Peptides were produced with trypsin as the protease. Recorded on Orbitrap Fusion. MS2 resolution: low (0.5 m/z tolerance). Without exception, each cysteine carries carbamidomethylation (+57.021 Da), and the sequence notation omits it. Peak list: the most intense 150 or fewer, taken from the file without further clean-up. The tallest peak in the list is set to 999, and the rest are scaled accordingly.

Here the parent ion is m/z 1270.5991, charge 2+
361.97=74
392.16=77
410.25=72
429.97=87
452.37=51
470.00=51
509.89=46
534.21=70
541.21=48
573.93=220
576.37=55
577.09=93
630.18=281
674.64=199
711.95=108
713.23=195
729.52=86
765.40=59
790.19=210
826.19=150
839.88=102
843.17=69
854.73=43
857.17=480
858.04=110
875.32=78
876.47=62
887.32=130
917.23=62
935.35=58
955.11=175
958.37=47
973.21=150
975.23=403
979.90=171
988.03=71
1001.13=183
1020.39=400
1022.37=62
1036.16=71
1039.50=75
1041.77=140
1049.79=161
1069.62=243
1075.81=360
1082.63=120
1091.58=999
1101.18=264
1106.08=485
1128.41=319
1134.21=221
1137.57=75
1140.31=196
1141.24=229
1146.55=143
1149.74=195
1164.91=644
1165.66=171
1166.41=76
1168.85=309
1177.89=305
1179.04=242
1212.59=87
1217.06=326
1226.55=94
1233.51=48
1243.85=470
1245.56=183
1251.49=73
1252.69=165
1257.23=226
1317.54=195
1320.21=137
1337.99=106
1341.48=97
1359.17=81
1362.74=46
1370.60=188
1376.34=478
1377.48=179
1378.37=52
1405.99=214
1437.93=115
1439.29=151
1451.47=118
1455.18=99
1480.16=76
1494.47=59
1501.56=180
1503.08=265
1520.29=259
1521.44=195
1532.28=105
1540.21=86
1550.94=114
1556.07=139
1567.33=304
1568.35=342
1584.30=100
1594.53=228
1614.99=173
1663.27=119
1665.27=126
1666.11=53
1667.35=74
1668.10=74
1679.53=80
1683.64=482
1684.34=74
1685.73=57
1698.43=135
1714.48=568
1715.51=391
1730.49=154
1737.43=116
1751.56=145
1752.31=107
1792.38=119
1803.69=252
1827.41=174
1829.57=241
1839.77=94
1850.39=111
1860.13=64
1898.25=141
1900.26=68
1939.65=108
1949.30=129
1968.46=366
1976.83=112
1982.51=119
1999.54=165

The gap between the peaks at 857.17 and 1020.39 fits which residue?
Gap 163.22: tyrosine (Y), residue mass 163.06.

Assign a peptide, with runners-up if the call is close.
VSGHCTAIFQCDGSYPSVSGAVLK, 99%

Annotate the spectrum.
y(4) 429.97
y(6) 573.93
y(9) 857.17
y(10) 1020.39
y(14) 1439.29
y(15) 1567.33
y(16) 1714.48
y(17) 1827.41
y(19) 1999.54
y(22)(2+) 1177.89
b(7) 713.23
b(8) 826.19
b(9) 973.21
b(10) 1101.18
b(12) 1376.34
b(14) 1520.29
y(5)-17 470.00
b(9)-18 955.11
b(12)-17 1359.17
b(15)-18 1665.27
b(17)-17 1850.39
y(9) 13C 858.04
b(12) 13C 1377.48
b(14) 13C 1521.44
y(15) 13C 1568.35
b(15)-18 13C 1666.11
y(16) 13C 1715.51

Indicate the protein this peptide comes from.
Uncharacterized protein (KP509_21G015800, A0A8T2SAG3), residues 61 to 84; the same sequence is also encoded elsewhere (other genes: 14).